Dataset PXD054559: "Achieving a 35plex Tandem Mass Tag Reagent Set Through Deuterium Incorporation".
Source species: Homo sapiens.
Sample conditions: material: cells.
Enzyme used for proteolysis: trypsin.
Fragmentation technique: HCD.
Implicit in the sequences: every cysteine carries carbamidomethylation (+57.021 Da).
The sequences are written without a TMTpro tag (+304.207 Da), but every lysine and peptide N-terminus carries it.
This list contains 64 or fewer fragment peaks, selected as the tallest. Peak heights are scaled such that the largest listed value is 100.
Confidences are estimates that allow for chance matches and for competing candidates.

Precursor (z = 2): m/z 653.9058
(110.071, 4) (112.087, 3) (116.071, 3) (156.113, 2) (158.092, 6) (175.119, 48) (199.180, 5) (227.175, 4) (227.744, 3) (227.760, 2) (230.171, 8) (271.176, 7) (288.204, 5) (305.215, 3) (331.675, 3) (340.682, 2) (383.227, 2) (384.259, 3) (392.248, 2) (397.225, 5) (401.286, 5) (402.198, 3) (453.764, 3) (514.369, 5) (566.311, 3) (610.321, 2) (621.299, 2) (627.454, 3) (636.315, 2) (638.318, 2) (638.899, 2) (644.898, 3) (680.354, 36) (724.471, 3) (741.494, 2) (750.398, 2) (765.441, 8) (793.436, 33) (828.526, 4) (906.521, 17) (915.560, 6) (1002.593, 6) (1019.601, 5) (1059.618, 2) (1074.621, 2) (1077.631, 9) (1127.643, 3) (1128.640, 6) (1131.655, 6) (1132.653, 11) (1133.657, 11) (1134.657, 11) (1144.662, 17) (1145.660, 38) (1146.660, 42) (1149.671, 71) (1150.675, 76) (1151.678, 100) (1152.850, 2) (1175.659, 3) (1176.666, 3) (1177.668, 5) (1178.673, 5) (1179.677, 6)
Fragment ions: 112.087 imm. R-NH3, 158.092 y1-NH3+, 175.119 y1+, 271.176 y2-NH3+, 288.204 y2+, 305.215 cleaved tag, 384.259 y3-NH3+, 392.248 b1+, 401.286 y3+, 402.198 int(SSNI), 514.369 y4+, 566.311 b3+, 627.454 y5+, 644.898 precursor-H2O++, 680.354 b4+, 724.471 y6-NH3+, 741.494 y6+, 765.441 a5+, 793.436 b5+, 828.526 y7+, 906.521 b6+, 915.560 y8+, 1019.601 b7+
Hits:
1) SSSNIILLR (99%)
PTMs: only the fixed ones | Theoretical neutral mass: 1305.7941 Da | Backbone bonds with an ion: 8 of 8 | Observed mass: 1305.797 Da | Order not fixed by the main ion series: none